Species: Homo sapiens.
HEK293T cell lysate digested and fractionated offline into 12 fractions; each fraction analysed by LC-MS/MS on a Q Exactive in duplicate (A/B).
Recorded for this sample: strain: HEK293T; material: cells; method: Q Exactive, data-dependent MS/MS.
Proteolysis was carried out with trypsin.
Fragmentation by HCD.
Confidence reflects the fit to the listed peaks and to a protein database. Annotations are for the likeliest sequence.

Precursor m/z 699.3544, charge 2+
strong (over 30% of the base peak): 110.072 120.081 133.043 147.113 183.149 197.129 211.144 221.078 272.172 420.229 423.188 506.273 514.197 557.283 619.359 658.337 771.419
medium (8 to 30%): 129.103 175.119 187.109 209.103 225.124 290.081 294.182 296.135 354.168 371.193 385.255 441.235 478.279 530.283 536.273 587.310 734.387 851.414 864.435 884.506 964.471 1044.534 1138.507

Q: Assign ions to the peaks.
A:
y1 +K	147.113
y3 +C(cam)I	420.229
y4 +H	557.283
y5 +T	658.337
y6 +L	771.419
y7 +L	884.506
y8 +C(cam)	1044.534
b2 +(pyro)-QL	225.124
b3 +E	354.168
b4 +C(cam)	514.197
b9	1138.507
y1-H2O	129.103
a2	197.129
immonium H	110.072
immonium C(cam)	133.043

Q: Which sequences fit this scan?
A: (pyro)-QLEC(cam)LLTHC(cam)IK
Probability correct: 0.99

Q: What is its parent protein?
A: N-acetylglucosamine-1-phosphotransferase subunits alpha/beta (GNPTAB, Q3T906), residues 125 to 135.

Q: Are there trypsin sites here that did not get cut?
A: Count: 0.